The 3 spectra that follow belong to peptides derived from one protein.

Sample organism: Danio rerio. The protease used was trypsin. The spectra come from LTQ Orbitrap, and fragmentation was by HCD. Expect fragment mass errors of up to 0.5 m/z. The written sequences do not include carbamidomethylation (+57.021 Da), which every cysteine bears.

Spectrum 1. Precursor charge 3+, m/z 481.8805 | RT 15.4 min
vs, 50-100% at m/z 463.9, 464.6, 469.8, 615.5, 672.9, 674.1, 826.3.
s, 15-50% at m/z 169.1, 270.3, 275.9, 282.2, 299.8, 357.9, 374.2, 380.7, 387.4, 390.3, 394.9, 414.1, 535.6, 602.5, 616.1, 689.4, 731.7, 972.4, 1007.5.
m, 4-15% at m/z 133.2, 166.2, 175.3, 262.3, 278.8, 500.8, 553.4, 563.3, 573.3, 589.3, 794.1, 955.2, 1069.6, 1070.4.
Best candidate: VDCDQHSDLAQR
P(correct): 0.99
Peak annotations: y1 at 175.3, y3 at 374.2, y5 at 602.5, y6 at 689.4, y7 at 826.3, y7++ at 414.1, y9 at 1069.6, y10++ at 615.5, y11++ at 672.9, y9++ or b9++ at 535.6

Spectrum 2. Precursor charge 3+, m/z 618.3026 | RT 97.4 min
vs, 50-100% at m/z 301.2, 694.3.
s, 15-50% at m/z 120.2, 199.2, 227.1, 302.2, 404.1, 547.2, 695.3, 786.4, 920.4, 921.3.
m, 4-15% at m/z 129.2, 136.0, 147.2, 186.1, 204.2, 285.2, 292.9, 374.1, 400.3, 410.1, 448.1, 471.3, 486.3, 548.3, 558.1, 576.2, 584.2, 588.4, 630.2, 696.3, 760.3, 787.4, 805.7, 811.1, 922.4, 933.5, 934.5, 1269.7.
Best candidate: HM[Oxidation]YVFPEFSDLAVPGK
P(correct): 0.99
Peak annotations: y1 at 147.2, y2 at 204.2, y3 at 301.2, y4 at 400.3, y5 at 471.3, y6 at 584.2, y6++ at 292.9, y8 at 786.4, y9 at 933.5, b2 at 285.2, b3 at 448.1, b4 at 547.2, b5 at 694.3, b7 at 920.4, b10 at 1269.7, y2-H2O at 186.1, immonium F at 120.2, immonium Y at 136.0, b4 isotope at 548.3, b5 isotope at 695.3, y8 isotope at 787.4

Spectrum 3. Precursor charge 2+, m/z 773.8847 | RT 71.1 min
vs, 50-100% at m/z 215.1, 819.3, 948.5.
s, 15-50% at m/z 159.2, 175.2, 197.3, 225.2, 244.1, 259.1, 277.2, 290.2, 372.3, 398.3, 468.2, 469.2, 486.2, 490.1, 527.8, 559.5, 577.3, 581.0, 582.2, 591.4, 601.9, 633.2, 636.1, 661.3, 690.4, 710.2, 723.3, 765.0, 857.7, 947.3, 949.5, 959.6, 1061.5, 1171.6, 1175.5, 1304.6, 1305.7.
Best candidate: EIENLEEISTVDR
P(correct): 0.99
Peak annotations: y1 at 175.2, y2 at 290.2, y4 at 490.1, y5 at 577.3, y6 at 690.4, y7 at 819.3, y8 at 948.5, y9 at 1061.5, y10 at 1175.5, y11 at 1304.6, b4 at 486.2, b2-H2O at 225.2, b4-H2O at 468.2, b4-NH3 at 469.2, b5-NH3 at 582.2, b6-H2O at 710.2, a2 at 215.1, precursor-H2O++ at 765.0, y8 isotope at 949.5, y11 isotope at 1305.7

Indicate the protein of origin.
Endoplasmic reticulum protein 44 (erp44, Q6P3G9).

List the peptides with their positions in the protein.
VDCDQHSDLAQR (90-101), EIENLEEISTVDR (146-158), HMYVFPEFSDLAVPGK (328-343).

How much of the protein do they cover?
Coverage = 41/408 residues = 10%.